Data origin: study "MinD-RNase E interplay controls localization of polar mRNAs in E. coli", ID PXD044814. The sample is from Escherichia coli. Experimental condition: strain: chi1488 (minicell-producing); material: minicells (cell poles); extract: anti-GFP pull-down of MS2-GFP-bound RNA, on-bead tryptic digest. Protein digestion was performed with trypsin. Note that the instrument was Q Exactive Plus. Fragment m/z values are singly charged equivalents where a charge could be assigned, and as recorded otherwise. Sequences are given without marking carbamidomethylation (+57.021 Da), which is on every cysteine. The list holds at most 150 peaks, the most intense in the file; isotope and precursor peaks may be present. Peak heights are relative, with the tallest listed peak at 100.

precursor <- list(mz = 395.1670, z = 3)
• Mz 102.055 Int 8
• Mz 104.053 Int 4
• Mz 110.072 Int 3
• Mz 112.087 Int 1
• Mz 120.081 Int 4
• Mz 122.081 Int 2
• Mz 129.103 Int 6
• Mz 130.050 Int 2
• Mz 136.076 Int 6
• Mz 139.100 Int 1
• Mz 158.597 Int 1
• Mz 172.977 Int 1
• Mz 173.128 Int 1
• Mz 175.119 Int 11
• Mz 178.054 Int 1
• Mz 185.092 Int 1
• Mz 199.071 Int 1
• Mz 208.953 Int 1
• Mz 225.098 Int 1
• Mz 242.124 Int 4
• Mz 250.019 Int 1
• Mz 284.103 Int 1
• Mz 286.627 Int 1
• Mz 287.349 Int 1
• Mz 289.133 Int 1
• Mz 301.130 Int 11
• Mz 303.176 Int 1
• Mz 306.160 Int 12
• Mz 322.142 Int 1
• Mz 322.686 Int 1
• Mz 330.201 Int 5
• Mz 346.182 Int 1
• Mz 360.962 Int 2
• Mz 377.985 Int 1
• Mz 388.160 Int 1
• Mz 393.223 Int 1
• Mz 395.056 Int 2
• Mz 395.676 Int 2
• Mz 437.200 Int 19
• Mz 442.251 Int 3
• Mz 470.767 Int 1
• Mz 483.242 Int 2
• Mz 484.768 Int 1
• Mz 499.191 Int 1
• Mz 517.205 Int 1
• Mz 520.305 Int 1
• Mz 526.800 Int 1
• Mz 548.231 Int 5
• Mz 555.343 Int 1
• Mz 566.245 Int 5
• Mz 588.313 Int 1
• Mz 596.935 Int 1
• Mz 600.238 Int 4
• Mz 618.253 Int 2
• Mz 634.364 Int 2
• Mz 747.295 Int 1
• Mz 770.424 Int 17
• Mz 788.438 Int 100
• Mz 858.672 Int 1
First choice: YHSETEMMR
Posterior probability: 99%
Also possible: none found
Chemical formula: C48H74N14O17S2
Monoisotopic mass: 1182.4798 Da
Error: -0.5 ppm
Bond coverage: 7 of 8
Residues the ladder does not order: Y1-H2
Annotation: y1 at 175.119 | y2 at 306.160 | y3 at 437.200 | y4 at 566.245 | b2 at 301.130 | b3 at 388.160 | b4 at 517.205 | b5 at 618.253 | b6 at 747.295 | y2-NH3 at 289.133 | y4-H2O at 548.231 | b4-H2O at 499.191 | b5-H2O at 600.238 | immonium E at 102.055 | immonium M at 104.053 | immonium H at 110.072 | immonium R-NH3 at 112.087 | immonium Y at 136.076